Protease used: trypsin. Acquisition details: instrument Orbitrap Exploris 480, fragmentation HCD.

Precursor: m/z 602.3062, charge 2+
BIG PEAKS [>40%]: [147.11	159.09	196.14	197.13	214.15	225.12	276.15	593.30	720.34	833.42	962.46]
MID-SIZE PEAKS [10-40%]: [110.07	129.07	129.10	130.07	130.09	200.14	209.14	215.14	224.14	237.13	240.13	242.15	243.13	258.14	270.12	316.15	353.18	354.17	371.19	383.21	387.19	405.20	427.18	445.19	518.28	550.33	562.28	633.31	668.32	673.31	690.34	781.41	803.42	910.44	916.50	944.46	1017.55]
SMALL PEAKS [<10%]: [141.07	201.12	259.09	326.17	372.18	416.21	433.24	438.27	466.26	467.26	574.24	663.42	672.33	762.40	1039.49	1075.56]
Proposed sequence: QLELSDLEEK - confident, 99%
Molecular formula: C51H86N12O21
Theoretical neutral mass: 1202.6030 Da
Backbone bonds with an ion: 9 of 9
Stretches of unproven order: none
Annotation:
- y(1)-H2O+, 129.10
- y(1)-NH3+, 130.09
- y(1)+, 147.11
- LS internal, 201.12
- a(2)+, 214.15
- LE-CO internal, 215.14
- b(2)-H2O+, 224.14
- b(2)-NH3+, 225.12
- b(2)+, 242.15
- LE internal, 243.13
- y(2)-H2O+, 258.14
- EE internal, 259.09
- y(2)+, 276.15
- LSD internal, 316.15
- b(3)-H2O+, 353.18
- b(3)-NH3+, 354.17
- b(3)+, 371.19
- y(3)-H2O+, 387.19
- y(3)+, 405.20
- ELSD internal, 445.19
- b(4)-H2O+, 466.26
- y(4)+, 518.28
- prec-H2O++, 593.30
- y(5)+, 633.31
- b(6)-H2O+, 668.32
- y(6)+, 720.34
- b(7)-H2O+, 781.41
- y(7)+, 833.42
- b(8)-H2O+, 910.44
- y(8)-H2O+, 944.46
- y(8)+, 962.46
- b(9)-H2O+, 1039.49
- y(9)+, 1075.56